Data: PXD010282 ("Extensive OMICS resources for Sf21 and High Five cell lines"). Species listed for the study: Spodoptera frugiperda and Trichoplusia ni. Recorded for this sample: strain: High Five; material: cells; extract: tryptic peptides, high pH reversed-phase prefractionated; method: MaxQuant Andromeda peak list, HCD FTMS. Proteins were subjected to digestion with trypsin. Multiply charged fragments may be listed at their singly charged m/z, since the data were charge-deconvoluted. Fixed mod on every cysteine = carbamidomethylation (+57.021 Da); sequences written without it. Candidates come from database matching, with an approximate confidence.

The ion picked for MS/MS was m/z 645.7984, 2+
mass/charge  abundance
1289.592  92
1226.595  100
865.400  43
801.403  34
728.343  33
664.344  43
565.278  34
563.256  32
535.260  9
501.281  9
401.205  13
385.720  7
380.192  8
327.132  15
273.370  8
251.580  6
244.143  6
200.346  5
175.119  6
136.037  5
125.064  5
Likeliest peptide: (pyro)-QQSVHYGSM(ox)VR
Probability: 99%
Modified residues: cyclisation to pyroglutamate on the N-terminus and oxidation on M9
Theoretical neutral mass: 1289.5823 Da
Mass error: -0.0 ppm
Backbone bonds with an ion: 5 of 10
From protein: Mannose-1-phosphate guanyltransferase alpha-A (LOC113494165, A0A7E5VIK2)
Position in protein: 147-157
Species: Trichoplusia ni
Fragment annotation: y1 175.119, b3 327.132, y5-CH4SO 501.281, a5 535.260, b5 563.256, y5 565.278, y6-CH4SO 664.344, y6 728.343, y7-CH4SO 801.403, y7 865.400